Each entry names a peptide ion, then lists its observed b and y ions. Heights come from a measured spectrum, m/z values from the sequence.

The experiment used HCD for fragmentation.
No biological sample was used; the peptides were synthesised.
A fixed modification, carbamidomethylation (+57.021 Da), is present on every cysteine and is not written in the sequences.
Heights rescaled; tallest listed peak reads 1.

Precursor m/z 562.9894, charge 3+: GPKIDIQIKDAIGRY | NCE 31
155.081,0.25 b2|283.176,0.17 b3|376.719,0.11 b7++|395.204,0.17 y3
396.261,0.17 b4|411.727,0.14 y7++|468.269,0.06 y8++|508.288,0.19 y4
511.287,0.22 b5|532.298,0.08 y9++|554.822,0.14 b10++|579.325,0.42 y5
588.840,0.39 y10++|590.340,0.06 b11++|624.372,0.22 b6|646.354,0.39 y11++
694.352,1.00 y6|702.896,0.61 y12++|752.430,0.28 b7|753.444,0.14 b14++
766.943,0.44 y13++|822.447,0.47 y7|865.514,0.19 b8|935.531,0.22 y8
1063.589,0.06 y9

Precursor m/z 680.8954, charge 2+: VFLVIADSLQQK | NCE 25
147.113,0.03 y1|247.144,0.50 b2|275.171,0.05 y2|360.228,0.68 b3
403.230,0.06 y3|451.751,0.03 y8++|459.297,0.33 b4|501.285,0.01 y9++
516.314,0.04 y4|557.827,0.05 y10++|572.381,0.12 b5|603.346,0.11 y5
631.361,0.02 y11++|643.418,0.05 b6|718.373,0.28 y6|758.445,0.02 b7
789.410,0.67 y7|845.477,0.02 b8|902.494,1.00 y8|1001.563,0.46 y9
1086.619,0.01 b10|1114.647,0.33 y10|1261.715,0.02 y11

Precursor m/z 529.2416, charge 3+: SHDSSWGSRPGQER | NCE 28
175.119,0.03 y1|225.098,0.31 b2|340.125,0.05 b3|427.157,0.01 b4
443.728,0.02 y8++|500.715,0.02 b9++|536.768,0.03 y9++|580.284,0.05 y10++
586.294,0.03 y5|623.800,0.25 y11++|681.313,1.00 y12++|706.303,0.02 b13++

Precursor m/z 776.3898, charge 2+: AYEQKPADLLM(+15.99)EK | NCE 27
147.113,0.05 y1|235.108,0.28 b2|276.155,0.07 y2|364.150,0.21 b3
423.191,0.12 y3|492.209,0.22 b4|530.789,0.04 y9++|536.275,0.06 y4
594.818,0.09 y10++|620.304,0.09 b5|638.816,0.01 b11++|649.359,0.17 y5
659.340,0.14 y11++|703.337,0.01 b12++|717.357,0.01 b6|740.871,0.08 y12++
764.386,0.05 y6|788.394,0.02 b7|835.423,0.03 y7|903.421,0.10 b8
932.476,1.00 y8|1016.505,0.03 b9|1060.571,0.14 y9|1129.589,0.04 b10
1188.629,0.04 y10|1276.624,0.03 b11|1317.672,0.03 y11|1405.667,0.02 b12